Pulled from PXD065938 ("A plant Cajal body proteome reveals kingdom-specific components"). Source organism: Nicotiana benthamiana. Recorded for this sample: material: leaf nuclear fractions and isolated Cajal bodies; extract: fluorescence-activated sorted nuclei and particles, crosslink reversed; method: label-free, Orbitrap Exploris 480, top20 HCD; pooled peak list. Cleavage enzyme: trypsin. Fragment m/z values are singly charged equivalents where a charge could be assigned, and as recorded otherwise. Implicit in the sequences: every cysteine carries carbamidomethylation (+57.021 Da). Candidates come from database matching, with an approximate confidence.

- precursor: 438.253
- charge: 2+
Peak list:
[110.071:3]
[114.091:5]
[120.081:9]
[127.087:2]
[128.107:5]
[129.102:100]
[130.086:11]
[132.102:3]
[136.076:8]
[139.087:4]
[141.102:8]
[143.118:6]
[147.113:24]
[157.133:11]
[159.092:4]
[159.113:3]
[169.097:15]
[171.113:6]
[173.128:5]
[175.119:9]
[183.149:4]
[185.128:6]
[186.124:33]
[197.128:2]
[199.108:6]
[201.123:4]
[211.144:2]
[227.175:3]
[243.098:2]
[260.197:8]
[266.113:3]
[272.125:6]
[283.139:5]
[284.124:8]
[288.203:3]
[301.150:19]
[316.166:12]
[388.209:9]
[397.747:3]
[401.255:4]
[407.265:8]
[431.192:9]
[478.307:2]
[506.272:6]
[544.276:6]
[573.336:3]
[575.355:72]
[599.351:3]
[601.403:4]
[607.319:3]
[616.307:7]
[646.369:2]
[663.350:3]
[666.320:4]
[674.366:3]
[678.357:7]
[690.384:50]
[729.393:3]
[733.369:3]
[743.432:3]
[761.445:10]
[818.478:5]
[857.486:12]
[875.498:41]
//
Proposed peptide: GKDPAFLK [99%]
Modifications: none
Elemental formula: C41H66N10O11
Calculated monoisotopic mass: 874.4913 Da
Intensity explained: 67%
Order not shown by the fragments: none
Marked peaks: y1 (147.113); y2 (260.197); y3 (407.265); y4 (478.307); y5 (575.355); y6 (690.384); y7 (818.478); b2 (186.124); b3 (301.150); b6 (616.307); b7 (729.393); y1-H2O (129.102); y1-NH3 (130.086); b2-NH3 (169.097); b3-H2O (283.139); b3-NH3 (284.124); precursor (875.498); PAF internal (316.166); DPAF internal (431.192); immonium F (120.081)